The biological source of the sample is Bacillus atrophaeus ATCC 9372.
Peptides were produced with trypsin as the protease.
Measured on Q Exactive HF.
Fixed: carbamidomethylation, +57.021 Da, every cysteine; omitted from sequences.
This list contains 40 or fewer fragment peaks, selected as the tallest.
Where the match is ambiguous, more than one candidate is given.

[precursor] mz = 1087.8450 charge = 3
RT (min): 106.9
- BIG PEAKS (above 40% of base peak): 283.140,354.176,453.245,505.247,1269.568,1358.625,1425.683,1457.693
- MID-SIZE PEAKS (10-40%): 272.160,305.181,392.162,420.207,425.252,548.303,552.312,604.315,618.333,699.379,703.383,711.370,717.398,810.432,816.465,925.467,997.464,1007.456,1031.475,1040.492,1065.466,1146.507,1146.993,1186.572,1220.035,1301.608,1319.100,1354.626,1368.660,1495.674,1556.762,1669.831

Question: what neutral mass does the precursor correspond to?
(m/z − 1.00728) × 3 = 3260.513 Da.

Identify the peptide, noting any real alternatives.
AVTPGQAVVFYDGEECLGGGTIDDVYKDGTK (0.99)

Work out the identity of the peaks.
272.160 -> b3, 283.140 -> int(PGQ), 305.181 -> y3, 354.176 -> int(PGQA), 420.207 -> y4, 453.245 -> int(PGQAV), 548.303 -> y5, 552.312 -> int(PGQAVV), 711.370 -> y6, 810.432 -> y7, 925.467 -> y8, 997.464 -> y28+++, 1007.456 -> y19++, 1040.492 -> y9, 1146.507 -> y21++, 1220.035 -> y22++, 1269.568 -> y23++, 1319.100 -> y24++, 1354.626 -> y25++, 1368.660 -> y13, 1425.683 -> y14, 1495.674 -> y28++